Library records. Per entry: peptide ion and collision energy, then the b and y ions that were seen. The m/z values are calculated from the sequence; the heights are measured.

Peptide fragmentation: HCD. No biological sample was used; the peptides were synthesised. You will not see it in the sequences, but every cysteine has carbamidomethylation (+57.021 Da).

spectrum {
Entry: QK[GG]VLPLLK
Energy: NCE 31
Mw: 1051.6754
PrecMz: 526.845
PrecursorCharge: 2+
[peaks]
'147.1128','659' y1
'260.1969','370' y2
'340.7081','60' b5 2+
'371.2037','70' b2
'373.2809','50' y3
'462.8157','50' y7 2+
'470.2722','70' b3
'470.3337','999' y4
'583.4178','340' y5
'682.4861','500' y6
'793.4930','100' b6
'906.5771','40' b7
'924.6241','40' y7
}

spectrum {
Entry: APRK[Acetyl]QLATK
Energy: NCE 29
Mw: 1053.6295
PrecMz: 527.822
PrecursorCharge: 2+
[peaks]
'147.1128','799' y1
'248.1605','909' y2
'312.1848','80' b5 2+
'319.1976','280' y3
'325.1983','60' b3
'368.7269','300' b6 2+
'404.2454','120' b7 2+
'454.7693','90' b8 2+
'492.3035','110' y8 2+
'623.3624','280' b5
'736.4464','350' b6
'807.4835','999' b7
'908.5312','529' b8
}

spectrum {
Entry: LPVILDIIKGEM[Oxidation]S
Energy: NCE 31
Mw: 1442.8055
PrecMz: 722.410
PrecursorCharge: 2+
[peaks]
'211.1441','649' b2
'253.0853','140' y2
'310.2125','999' b3
'423.2966','480' b4
'567.2443','430' y5
'651.4076','240' b6
'665.8680','200' y12 2+
'680.3284','260' y6
'764.4916','110' b7
'793.4124','170' y7
'908.4393','599' y8
'1021.5234','609' y9
'1134.6075','539' y10
'1233.6759','230' y11
}

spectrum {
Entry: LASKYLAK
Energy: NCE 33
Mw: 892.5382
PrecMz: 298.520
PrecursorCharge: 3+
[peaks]
'147.1128','789' y1
'185.1284','100' b2
'218.1499','999' y2
'311.6998','60' y5 2+
'331.2340','430' y3
'355.2158','70' y6 2+
'390.7343','10' y7 2+
'400.2554','30' b4
'494.2973','599' y4
'563.3188','80' b5
'622.3923','110' y5
'709.4243','80' y6
}

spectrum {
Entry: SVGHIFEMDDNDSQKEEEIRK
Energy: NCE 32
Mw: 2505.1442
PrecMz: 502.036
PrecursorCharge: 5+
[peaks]
'147.1128','318' y1
'187.1077','431' b2
'208.6526','91' y3 2+
'273.1739','45' y4 2+
'303.2139','204' y2
'337.6952','45' y5 2+
'381.1881','295' b4
'382.8753','91' y9 3+
'385.6952','45' b7 2+
'402.2165','91' y6 2+
'416.2980','454' y3
'459.2319','68' y11 3+
'466.2640','409' y7 2+
'494.2722','227' b5
'497.5742','68' y12 3+
'530.2933','91' y8 2+
'535.9166','136' y13 3+
'545.3406','386' y4
'573.8093','999' y9 2+
'579.5967','68' y14 3+
'631.3228','726' y10 2+
'641.3406','227' b6
'674.3832','454' y5
'688.3442','749' y11 2+
'745.8577','659' y12 2+
'770.3832','386' b7
'868.8914','227' y14 2+
'901.4236','45' b8
'931.5208','227' y7
'933.4127','45' y15 2+
'1006.9469','45' y16 2+
'1059.5793','45' y8
'1146.6113','45' y9
}

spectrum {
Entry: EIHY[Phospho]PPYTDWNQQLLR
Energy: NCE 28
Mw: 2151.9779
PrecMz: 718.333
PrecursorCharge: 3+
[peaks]
'175.1190','420' y1
'243.1339','30' b2
'288.2030','390' y2
'360.6413','130' b5 2+
'380.1928','130' b3
'401.2871','310' y3
'409.1677','240' b6 2+
'479.2669','140' y7 2+
'490.6993','30' b7 2+
'529.3456','470' y4
'541.2231','30' b8 2+
'598.7366','30' b9 2+
'623.2225','579' b4
'657.4042','599' y5
'691.7763','30' b10 2+
'720.2753','200' b5
'771.4471','999' y6
'812.8270','40' b12 2+
'957.5265','350' y7
'980.3914','340' b7
'1072.5535','430' y8
'1081.4391','30' b8
'1173.6011','270' y9
'1196.4659','400' b9
'1382.5453','40' b10
}

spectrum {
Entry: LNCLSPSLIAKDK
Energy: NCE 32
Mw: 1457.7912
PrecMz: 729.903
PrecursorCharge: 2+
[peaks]
'147.1128','90' y1
'228.1343','380' b2
'262.1397','160' y2
'388.1649','669' b3
'390.2347','130' y3
'436.2660','40' y8 2+
'461.2718','290' y4
'501.2490','40' b4
'574.3559','110' y5
'588.2810','60' b5
'616.3394','180' y11 2+
'673.3608','130' y12 2+
'687.4399','50' y6
'774.4720','50' y7
'871.5247','939' y8
'958.5568','999' y9
'1071.6409','390' y10
'1231.6715','280' y11
}

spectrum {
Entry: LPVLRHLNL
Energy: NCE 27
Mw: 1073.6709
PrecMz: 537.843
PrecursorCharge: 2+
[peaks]
'132.1019','20' y1
'211.1441','80' b2
'246.1448','70' y2
'310.2125','50' b3
'358.7319','50' b6 2+
'359.2289','30' y3
'415.2740','60' b7 2+
'432.7743','40' y7 2+
'472.2954','230' b8 2+
'481.3007','999' y8 2+
'496.2878','30' y4
'579.3977','30' b5
'652.3889','70' y5
'716.4566','110' b6
'765.4730','150' y6
'829.5406','100' b7
'864.5414','250' y7
'961.5942','140' y8
}

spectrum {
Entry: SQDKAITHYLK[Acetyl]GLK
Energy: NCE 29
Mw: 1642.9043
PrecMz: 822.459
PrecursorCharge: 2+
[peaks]
'147.1128','250' y1
'216.0979','360' b2
'317.2183','500' y3
'331.1248','270' b3
'459.2198','140' b4
'487.3239','430' y4
'530.2569','390' b5
'600.4079','230' y5
'643.3409','420' b6
'657.4006','470' y11 2+
'664.3539','110' b11 2+
'692.8646','240' b12 2+
'714.9141','470' y12 2+
'744.3887','90' b7
'749.4066','440' b13 2+
'763.4713','230' y6
'900.5302','410' y7
'1001.5778','999' y8
'1044.5109','130' b9
'1114.6619','699' y9
'1157.5950','240' b10
'1185.6990','919' y10
'1327.7004','120' b11
'1428.8209','110' y12
}

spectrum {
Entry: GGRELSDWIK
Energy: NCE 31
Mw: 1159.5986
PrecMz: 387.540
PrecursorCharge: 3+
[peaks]
'115.0502','80' b2
'136.0793','20' b3 2+
'147.1128','729' y1
'200.6006','100' b4 2+
'257.1426','40' b5 2+
'260.1969','799' y2
'271.1513','539' b3
'300.6586','110' b6 2+
'400.1939','999' b4
'446.2762','649' y3
'513.2780','430' b5
'552.2958','70' y9 2+
'561.3031','619' y4
'600.3100','110' b6
'648.3351','879' y5
'715.3369','360' b7
'761.4192','20' y6
'901.4163','20' b8
}

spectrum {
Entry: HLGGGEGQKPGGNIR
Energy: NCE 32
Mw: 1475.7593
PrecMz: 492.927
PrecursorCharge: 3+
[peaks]
'175.1190','40' y1
'251.1503','210' b2
'276.1323','10' b6 2+
'307.1745','150' y6 2+
'308.1717','10' b3
'365.1932','10' b4
'371.2219','30' y7 2+
'422.2146','40' b5
'459.2674','20' y4
'463.7620','30' y9 2+
'516.2889','110' y5
'551.2573','90' b6
'556.7940','20' y11 2+
'585.3047','30' y12 2+
'608.2787','70' b7
'613.3416','999' y6
'613.8154','260' y13 2+
'670.3575','110' y14 2+
'736.3373','140' b8
'741.4366','80' y7
'864.4323','20' b9
'926.5167','30' y9
}

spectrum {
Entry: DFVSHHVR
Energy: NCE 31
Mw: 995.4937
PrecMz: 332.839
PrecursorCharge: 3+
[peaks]
'175.1190','350' y1
'206.1268','150' y3 2+
'263.1026','60' b2
'274.1874','260' y2
'274.6562','819' y4 2+
'318.1722','889' y5 2+
'362.1641','40' b6 2+
'367.7065','340' y6 2+
'411.2463','999' y3
'441.2407','10' y7 2+
'548.3052','200' y4
'635.3372','270' y5
'734.4056','10' y6
}

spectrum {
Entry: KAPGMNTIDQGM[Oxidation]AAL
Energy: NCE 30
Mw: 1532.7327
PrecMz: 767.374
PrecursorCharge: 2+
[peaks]
'132.1019','222' y1
'200.1394','543' b2
'203.1390','259' y2
'274.1761','136' y3
'421.2115','49' y4
'478.2330','49' y5
'485.2541','111' b5
'528.7607','74' b10 2+
'557.2715','925' b11 2+
'599.2970','148' b6
'606.2916','86' y6
'630.7892','999' b12 2+
'666.3077','456' b13 2+
'700.3447','136' b7
'701.8263','234' b14 2+
'721.3185','74' y7
'813.4287','506' b8
'928.4557','358' b9
'1056.5143','321' b10
'1113.5358','382' b11
'1260.5712','160' b12
'1331.6083','49' b13
'1334.6079','123' y13
}

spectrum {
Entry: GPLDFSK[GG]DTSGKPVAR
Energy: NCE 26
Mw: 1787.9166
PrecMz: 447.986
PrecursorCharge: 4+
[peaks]
'155.0815','549' b2
'175.1190','50' y1
'221.6423','380' y4 2+
'246.1561','40' y2
'268.1656','120' b3
'314.2005','50' y6 2+
'345.2245','60' y3
'357.7165','290' y7 2+
'383.1925','230' b4
'391.5509','90' y10 3+
'408.2403','629' y8 2+
'420.5616','200' y11 3+
'430.2191','50' b7 2+
'442.2773','999' y4
'465.7538','939' y9 2+
'469.5844','569' y12 3+
'487.7325','60' b8 2+
'507.9267','490' y13 3+
'530.2609','140' b5
'545.6214','879' y14 3+
'577.9724','90' y15 3+
'586.8228','360' y10 2+
'617.2930','80' b6
'627.3937','80' y6
'630.3387','529' y11 2+
'703.8730','370' y12 2+
'761.3864','350' y13 2+
'815.4734','40' y8
}